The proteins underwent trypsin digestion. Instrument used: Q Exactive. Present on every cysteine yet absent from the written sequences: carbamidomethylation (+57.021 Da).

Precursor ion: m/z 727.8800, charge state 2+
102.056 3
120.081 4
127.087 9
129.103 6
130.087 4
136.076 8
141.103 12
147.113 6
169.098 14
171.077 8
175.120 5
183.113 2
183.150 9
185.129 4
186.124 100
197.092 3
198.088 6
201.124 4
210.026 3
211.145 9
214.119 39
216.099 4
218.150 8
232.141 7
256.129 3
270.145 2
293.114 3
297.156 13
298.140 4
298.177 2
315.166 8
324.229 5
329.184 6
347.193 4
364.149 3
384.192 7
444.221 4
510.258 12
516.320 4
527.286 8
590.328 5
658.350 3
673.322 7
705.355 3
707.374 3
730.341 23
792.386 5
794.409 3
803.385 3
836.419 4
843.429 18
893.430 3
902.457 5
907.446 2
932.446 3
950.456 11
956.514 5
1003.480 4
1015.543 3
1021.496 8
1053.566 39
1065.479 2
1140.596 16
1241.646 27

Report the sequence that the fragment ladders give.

From precursor m/z 727.8800 and charge 2+, the neutral mass comes to 1453.745 Da.

y-ion ladder, read starting at the C-terminus, from H2O plus a proton (19.018):
y1 147.113: +128.095 = K
y2 218.150: +71.037 = A
y3 347.193: +129.043 = E
y4 510.258: +163.065 = Y
y5 673.322: +163.064 = Y
y6 730.341: +57.019 = G
y7 843.429: +113.088 = L/I
y8 956.514: +113.085 = L/I
y9 1053.566: +97.052 = P
y10 1140.596: +87.030 = S
y11 1241.646: +101.050 = T
Last y ion to MH+: 213.11 = a mass that would fit G + R, or N + V

b series read N-terminus first; origin at a proton (1.007):
b2 214.119: +213.112 = a mass that would fit G + R, or N + V
b3 315.166: +101.047 = T

Reading, N- to C-terminus: <gap 213.112>TSPLLGYYEAK (unresolved stretches are given as masses). Leu and Ile weigh the same, so both are written L.

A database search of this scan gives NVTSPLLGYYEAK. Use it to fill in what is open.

213.112 Da is NV, whose residues add up to 213.111.
Total: 1453.745 Da calculated, 1453.745 Da from the precursor.

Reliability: 0.99
Annotation: 147.113 y1, 218.150 y2, 347.193 y3, 510.258 y4, 673.322 y5, 730.341 y6, 843.429 y7, 956.514 y8, 1053.566 y9, 527.286 y9^2+, 1140.596 y10, 1241.646 y11, 214.119 b2, 315.166 b3, 129.103 y1-18, 130.087 y1-17, 201.124 y2-17, 329.184 y3-18, 197.092 b2-17, 297.156 b3-18, 298.140 b3-17, 384.192 b4-18, 186.124 a2, 183.150 internal-PL-28, 211.145 internal-PL, 293.114 internal-YE, 298.177 internal-SPL, 324.229 internal-PLL, 364.149 internal-YEA, 707.374 internal-PLLGYY, 102.056 imm(E), 136.076 imm(Y)